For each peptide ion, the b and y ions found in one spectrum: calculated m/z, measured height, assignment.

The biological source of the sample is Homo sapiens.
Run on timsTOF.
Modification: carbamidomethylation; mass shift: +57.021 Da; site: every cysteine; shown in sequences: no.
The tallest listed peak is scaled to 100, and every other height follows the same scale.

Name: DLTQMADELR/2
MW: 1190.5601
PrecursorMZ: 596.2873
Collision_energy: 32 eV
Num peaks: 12
288.20 25 y2
330.17 17 b3
417.25 25 y3
458.22 13 b4
532.27 33 y4
589.27 11 b5
603.31 57 y5
734.35 100 y6
775.33 10 b7
862.41 17 y7
963.46 28 y8
1017.46 6 b9

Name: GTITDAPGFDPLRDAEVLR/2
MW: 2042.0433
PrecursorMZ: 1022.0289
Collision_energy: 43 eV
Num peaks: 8
587.35 82 y5
656.33 48 b7
975.44 100 b10
1068.62 46 y9
1072.49 96 b11
1183.64 56 y10
1185.58 64 b12
1456.71 24 b14

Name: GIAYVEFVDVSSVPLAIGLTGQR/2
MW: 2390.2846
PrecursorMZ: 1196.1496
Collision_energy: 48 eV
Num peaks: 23
360.20 31 y3
405.21 47 b4
461.25 36 y4
504.28 43 b5
574.33 21 y5
631.35 50 y6
633.32 59 b6
744.44 32 y7
780.39 54 b7
815.47 24 y8
879.46 37 b8
994.49 97 b9
1025.61 100 y10
1093.56 43 b10
1124.68 28 y11
1180.59 51 b11
1211.71 28 y12
1267.62 28 b12
1298.74 41 y13
1366.69 23 b13
1397.81 27 y14
1512.84 46 y15
1611.91 24 y16

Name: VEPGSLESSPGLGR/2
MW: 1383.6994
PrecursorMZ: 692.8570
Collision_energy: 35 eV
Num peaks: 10
499.30 100 y5
583.31 55 b6
586.33 23 y6
673.36 88 y7
712.35 37 b7
802.41 53 y8
915.49 56 y9
1002.52 44 y10
1059.54 50 y11
1156.60 88 y12

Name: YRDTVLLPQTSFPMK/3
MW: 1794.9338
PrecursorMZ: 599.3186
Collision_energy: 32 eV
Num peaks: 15
305.16 62 y5^2
320.17 21 b2
375.21 19 y3
468.24 94 y8^2
522.27 26 y4
524.78 100 y9^2
609.31 57 y5
635.31 54 b5
710.35 73 y6
711.37 23 b12^2
748.40 87 b6
838.41 23 y7
861.48 81 b7
935.47 27 y8
958.54 34 b8

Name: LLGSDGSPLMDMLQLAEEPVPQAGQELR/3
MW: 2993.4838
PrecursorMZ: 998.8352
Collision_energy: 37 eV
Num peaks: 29
288.20 31 y2
449.74 36 y8^2
486.26 22 b5
545.30 19 y4
547.80 30 y10^2
602.33 11 y5
612.32 31 y11^2
630.31 100 b7
673.36 33 y6
676.84 28 y12^2
712.36 39 y13^2
727.36 18 b8
768.90 22 y14^2
801.42 13 y7
840.45 28 b9
898.47 47 y8
971.49 10 b10
997.54 20 y9
1086.51 10 b11
1094.60 52 y10
1217.55 28 b12
1223.64 13 y11
1330.64 10 b13
1352.68 9 y12
1423.72 16 y13
1458.70 6 b14
1536.80 13 y14
1571.78 22 b15
1642.82 10 b16

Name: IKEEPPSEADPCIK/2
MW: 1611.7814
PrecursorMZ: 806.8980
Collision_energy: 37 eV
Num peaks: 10
371.23 100 b3
500.27 83 b4
517.28 68 y4
694.38 59 b6
910.45 86 b8
919.42 48 y8
1096.52 37 b10
1113.52 56 y10
1371.61 67 y12
1466.68 39 b13

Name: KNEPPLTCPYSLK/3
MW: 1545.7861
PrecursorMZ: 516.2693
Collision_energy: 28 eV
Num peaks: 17
260.20 21 y2
347.23 22 y3
372.19 40 b3
384.19 28 y6^2
469.24 14 b4
510.29 14 y4
566.29 9 b5
588.31 31 y10^2
607.34 100 y5
652.83 24 y11^2
679.38 19 b6
709.85 42 y12^2
767.38 44 y6
780.43 22 b7
868.42 26 y7
940.46 16 b8
981.51 17 y8